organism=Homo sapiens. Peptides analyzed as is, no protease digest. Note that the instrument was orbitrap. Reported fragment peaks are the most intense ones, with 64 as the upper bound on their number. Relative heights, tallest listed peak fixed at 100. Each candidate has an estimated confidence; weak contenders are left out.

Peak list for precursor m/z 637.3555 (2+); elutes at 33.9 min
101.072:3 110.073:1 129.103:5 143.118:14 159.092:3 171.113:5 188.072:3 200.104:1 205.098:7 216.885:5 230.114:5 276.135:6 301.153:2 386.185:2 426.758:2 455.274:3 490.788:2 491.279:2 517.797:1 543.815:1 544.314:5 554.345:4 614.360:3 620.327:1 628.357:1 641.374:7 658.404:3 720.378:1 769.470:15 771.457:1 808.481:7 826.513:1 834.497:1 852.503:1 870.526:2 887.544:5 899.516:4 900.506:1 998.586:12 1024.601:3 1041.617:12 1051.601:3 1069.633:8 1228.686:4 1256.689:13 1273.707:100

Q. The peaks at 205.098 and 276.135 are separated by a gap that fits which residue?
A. A gap of 71.037 fits alanine (A), residue mass 71.037.

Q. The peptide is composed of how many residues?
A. 11 residues in total.

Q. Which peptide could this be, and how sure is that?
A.
1. AVQRVSKTQAW (confidence 0.99)

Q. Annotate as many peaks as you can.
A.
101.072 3 imm. Q
110.073 1 none
129.103 5 none
143.118 14 a2
159.092 3 imm. W
171.113 5 b2
188.072 3 none
200.104 1 none
205.098 7 y1
216.885 5 none
230.114 5 none
276.135 6 y2
301.153 2 TQA internal
386.185 2 y3-18
426.758 2 b8-18^2
455.274 3 b4
490.788 2 b9-18^2
491.279 2 b9-17^2
517.797 1 none
543.815 1 none
544.314 5 none
554.345 4 b5
614.360 3 none
620.327 1 none
628.357 1 prec-18^2
641.374 7 b6
658.404 3 none
720.378 1 y6
769.470 15 b7
771.457 1 none
808.481 7 none
826.513 1 none
834.497 1 none
852.503 1 b8-18
870.526 2 b8
887.544 5 none
899.516 4 none
900.506 1 none
998.586 12 b9
1024.601 3 none
1041.617 12 none
1051.601 3 b10-18
1069.633 8 none
1228.686 4 none
1256.689 13 none
1273.707 100 prec